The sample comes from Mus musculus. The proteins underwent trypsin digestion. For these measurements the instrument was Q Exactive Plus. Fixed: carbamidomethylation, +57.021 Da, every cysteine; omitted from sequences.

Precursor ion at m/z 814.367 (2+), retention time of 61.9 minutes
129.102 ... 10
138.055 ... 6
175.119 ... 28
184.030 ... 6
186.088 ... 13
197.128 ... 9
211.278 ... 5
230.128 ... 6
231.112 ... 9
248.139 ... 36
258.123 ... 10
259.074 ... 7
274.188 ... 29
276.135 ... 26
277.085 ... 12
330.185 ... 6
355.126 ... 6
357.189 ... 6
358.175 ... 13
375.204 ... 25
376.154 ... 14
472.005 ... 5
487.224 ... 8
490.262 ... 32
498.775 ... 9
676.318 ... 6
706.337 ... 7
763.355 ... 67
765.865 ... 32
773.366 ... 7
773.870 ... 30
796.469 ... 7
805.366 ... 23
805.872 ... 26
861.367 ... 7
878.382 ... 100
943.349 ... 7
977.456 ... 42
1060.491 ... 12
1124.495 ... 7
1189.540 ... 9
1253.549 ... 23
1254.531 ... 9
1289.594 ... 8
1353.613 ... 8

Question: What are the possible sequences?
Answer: {"QFVEM[+15.9949]VN[+0.9840]GTDSEVR": "99%"}

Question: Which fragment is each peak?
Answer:
175.119  y1
274.188  y2
490.262  y4
706.337  y6
763.355  y7
878.382  y8
977.456  y9
1124.495  y10
1253.549  y11
276.135  b2
375.204  b3
861.367  y8-NH3
1060.491  y10-CH4SO
1189.540  y11-CH4SO
258.123  b2-H2O
357.189  b3-H2O
358.175  b3-NH3
487.224  b4-NH3
248.139  a2
805.366  prec-H2O²⁺
259.074  int(EM[+15.9949]-H2O)
277.085  int(EM[+15.9949])
376.154  int(VEM[+15.9949])
805.872  prec-H2O²⁺+i

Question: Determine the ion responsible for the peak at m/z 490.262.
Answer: At m/z 490.262: y4, corresponding to the last 4 residues (SEVR), charge 1+.

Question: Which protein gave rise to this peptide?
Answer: Ran-binding protein 10 (Ranbp10, Q6VN19), residues 336 to 349.